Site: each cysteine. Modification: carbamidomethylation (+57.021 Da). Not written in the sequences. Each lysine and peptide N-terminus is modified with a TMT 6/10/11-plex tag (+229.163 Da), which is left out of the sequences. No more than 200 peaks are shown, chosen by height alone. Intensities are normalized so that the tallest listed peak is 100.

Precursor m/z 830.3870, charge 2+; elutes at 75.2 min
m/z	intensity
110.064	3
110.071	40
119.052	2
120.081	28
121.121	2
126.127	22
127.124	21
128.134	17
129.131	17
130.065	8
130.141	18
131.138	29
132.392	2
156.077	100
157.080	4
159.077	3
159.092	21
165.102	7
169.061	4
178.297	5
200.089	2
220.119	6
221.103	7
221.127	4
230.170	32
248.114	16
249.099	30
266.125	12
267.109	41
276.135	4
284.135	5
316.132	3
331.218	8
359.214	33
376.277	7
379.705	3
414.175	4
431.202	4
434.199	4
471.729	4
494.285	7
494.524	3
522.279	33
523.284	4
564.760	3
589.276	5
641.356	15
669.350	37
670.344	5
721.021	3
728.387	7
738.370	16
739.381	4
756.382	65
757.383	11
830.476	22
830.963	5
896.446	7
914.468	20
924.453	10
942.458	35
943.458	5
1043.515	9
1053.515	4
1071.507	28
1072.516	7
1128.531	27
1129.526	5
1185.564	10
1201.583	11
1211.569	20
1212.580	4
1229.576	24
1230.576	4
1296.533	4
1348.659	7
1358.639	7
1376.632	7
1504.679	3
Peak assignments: 156.077: y1 +H, 284.135: y2 +Q, 431.202: y3 +F, 589.276: y5 +GT, 359.214: b1 +E, 522.279: b2 +Y, 669.350: b3 +F, 756.382: b4 +S, 942.458: b5 +W, 1071.507: b6 +E, 1128.531: b7 +G, 1229.576: b8 +T, 1376.632: b9 +F, 1504.679: b10 +Q, 266.125: y2-H2O, 267.109: y2-NH3, 414.175: y3-NH3, 738.370: b4-H2O, 924.453: b5-H2O, 1211.569: b8-H2O, 1358.639: b9-H2O, 331.218: a1, 494.285: a2, 641.356: a3, 728.387: a4, 914.468: a5, 1043.515: a6, 1201.583: a8, 159.077: int. GT, 276.135: int. FQ, 316.132: int. WE, 110.071: immonium H, 120.081: immonium F, 159.092: immonium W, 230.170: intact tag, 126.127: tag reporter, 127.124: tag reporter, 128.134: tag reporter, 129.131: tag reporter, 130.141: tag reporter, 131.138: tag reporter, 157.080: y1 13C, 523.284: b2 13C, 739.381: b4-H2O 13C, 757.383: b4 13C, 943.458: b5 13C, 1072.516: b6 13C, 1129.526: b7 13C, 1212.580: b8-H2O 13C, 1230.576: b8 13C
Proposed sequence: EYFSWEGTFQH 99%
PTMs: only the fixed ones; Elemental formula: C76[13C]4H103N16[15N]O22; Calculated mass: 1658.7568 Da; Precursor mass error: +1.6 ppm; Cleavages seen: 10 of 10; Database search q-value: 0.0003; Organism: Mus musculus; Measured neutral mass: 1658.759 Da; Peptide ends: one end was not made by the enzyme; Order not shown by the fragments: none

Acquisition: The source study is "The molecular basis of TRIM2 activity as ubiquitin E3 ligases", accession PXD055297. The study's record names Homo sapiens and Mus musculus. Sample details: method: TMT isobaric labelling, high pH reversed-phase fractionation, nanoLC-MS/MS DDA; fraction: fraction 11. Digested with trypsin. Frag. method: HCD.